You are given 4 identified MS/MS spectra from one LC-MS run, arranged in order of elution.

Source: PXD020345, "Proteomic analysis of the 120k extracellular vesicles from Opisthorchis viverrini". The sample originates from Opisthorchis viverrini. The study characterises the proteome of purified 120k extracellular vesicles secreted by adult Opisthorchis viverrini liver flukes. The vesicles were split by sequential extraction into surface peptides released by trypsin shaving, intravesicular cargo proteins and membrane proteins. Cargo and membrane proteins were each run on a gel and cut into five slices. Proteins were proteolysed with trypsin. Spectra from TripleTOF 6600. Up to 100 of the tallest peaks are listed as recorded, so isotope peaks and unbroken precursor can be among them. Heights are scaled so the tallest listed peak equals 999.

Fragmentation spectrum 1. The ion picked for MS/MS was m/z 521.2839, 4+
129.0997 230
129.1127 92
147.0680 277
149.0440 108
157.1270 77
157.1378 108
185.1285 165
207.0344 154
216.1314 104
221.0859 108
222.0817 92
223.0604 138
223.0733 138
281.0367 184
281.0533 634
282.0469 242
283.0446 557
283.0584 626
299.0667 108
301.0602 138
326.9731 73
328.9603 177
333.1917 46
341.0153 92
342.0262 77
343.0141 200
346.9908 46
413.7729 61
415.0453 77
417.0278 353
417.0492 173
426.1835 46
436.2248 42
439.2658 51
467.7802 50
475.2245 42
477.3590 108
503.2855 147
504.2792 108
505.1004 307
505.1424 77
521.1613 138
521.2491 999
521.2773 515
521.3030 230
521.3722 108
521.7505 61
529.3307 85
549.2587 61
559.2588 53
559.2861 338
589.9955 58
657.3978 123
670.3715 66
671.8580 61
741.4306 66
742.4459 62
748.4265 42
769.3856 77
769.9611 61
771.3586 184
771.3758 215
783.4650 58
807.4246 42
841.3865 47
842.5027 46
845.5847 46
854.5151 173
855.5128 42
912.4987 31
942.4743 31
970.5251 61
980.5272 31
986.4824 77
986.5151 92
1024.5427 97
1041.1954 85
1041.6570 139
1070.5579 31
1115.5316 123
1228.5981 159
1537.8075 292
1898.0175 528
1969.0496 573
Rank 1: IAMTKPVLIESKPDPESAR, firm, 99%
Precursor mass error: -6.0 ppm; Share of listed intensity explained: 22%; Order not fixed by the main ion series: M3-K5, P6-V7, S11-K12, P13-D14, P15-E16, S17-R19
Annotated peaks: 129.1127 is immonium R | 185.1285 is b2 | 333.1917 is y3 | 549.2587 is y10-H2O++ | 559.2861 is y5 | 741.4306 is b7 | 771.3586 is y7 | 854.5151 is b8 | 855.5128 is b8 13C | 986.4824 is y9 | 1115.5316 is y10 | 1228.5981 is y11 | 1537.8075 is y14 | 1898.0175 is y17 | 1969.0496 is y18

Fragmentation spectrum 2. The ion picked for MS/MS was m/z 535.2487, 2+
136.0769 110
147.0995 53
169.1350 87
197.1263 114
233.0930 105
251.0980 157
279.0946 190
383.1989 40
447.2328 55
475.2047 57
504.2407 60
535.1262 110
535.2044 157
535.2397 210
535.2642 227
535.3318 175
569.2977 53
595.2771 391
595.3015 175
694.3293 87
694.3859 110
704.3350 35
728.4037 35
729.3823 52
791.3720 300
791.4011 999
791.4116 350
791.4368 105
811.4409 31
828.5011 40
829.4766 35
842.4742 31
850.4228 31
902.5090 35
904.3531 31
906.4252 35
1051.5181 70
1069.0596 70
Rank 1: YDPVGSFER, good, 85%
Precursor mass error: -4.5 ppm; Share of listed intensity explained: 42%; Order not fixed by the main ion series: P3-V4, G5-R9
Annotated peaks: 136.0769 is immonium Y | 169.1350 is internal-PV-CO | 197.1263 is internal-PV | 251.0980 is a2 | 279.0946 is b2 | 595.2771 is y5 | 791.4011 is y7 | 906.4252 is y8

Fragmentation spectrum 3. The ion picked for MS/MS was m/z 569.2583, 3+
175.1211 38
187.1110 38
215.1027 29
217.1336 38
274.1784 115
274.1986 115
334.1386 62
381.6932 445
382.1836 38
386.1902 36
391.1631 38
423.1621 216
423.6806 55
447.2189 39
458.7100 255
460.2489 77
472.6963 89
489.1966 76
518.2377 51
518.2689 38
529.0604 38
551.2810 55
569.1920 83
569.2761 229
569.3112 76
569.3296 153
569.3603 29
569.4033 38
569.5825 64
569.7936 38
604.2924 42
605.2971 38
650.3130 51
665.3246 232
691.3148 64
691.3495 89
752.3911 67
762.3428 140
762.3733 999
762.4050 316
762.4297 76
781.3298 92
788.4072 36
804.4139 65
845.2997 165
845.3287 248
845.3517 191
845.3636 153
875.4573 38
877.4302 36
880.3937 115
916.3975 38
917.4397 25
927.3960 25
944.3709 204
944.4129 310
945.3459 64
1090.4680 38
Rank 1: M(+15.99)M(+15.99)LHANDVPFEDVR, good, 85%
Precursor mass error: -4.0 ppm; Share of listed intensity explained: 44%; Order not fixed by the main ion series: M1-D7, F10-V13
Annotated peaks: 175.1211 is y1 | 215.1027 is internal-DV | 381.6932 is y6++ | 423.1621 is b7++ | 472.6963 is b8++ | 489.1966 is internal-PFED | 665.3246 is y5 | 762.3733 is y6 | 781.3298 is b7-CH4SO | 845.3287 is b7 | 880.3937 is b8-CH4SO | 916.3975 is a8 | 944.4129 is b8

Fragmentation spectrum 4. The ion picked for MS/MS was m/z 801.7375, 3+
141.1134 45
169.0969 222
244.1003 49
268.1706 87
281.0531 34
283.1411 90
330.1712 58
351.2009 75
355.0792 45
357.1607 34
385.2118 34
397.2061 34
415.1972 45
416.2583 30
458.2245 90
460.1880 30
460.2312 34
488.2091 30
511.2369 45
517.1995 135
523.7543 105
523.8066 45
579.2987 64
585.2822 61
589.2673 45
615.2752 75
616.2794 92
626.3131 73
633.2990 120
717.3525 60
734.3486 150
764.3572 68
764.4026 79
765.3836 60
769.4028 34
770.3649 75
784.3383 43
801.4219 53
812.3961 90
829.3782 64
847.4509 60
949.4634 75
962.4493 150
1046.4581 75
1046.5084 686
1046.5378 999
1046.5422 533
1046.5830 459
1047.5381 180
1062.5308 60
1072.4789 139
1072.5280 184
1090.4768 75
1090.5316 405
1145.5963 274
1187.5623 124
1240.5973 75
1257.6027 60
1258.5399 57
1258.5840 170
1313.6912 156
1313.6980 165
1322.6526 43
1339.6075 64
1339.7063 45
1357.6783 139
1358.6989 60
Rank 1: QQGYGVTIDQPAVPGQGQYIQR, good, 90%
Precursor mass error: -3.0 ppm; Share of listed intensity explained: 43%; Order not fixed by the main ion series: Q1-V6, I8-D9, P14-Q16, G17-Y19, I20-R22
Annotated peaks: 283.1411 is internal-PGQ | 416.2583 is y3 | 458.2245 is internal-TIDQ | 460.1880 is b4-NH3 | 517.1995 is b5-NH3 | 616.2794 is b6-NH3 | 633.2990 is b6 | 734.3486 is b7 | 764.4026 is y6 | 770.3649 is y14-NH3++ | 962.4493 is b9 | 1046.5378 is y9 | 1047.5381 is y9 13C | 1090.5316 is b10 | 1145.5963 is y10 | 1187.5623 is b11 | 1240.5973 is b12-H2O | 1258.5840 is b12 | 1313.6980 is y12 | 1357.6783 is b13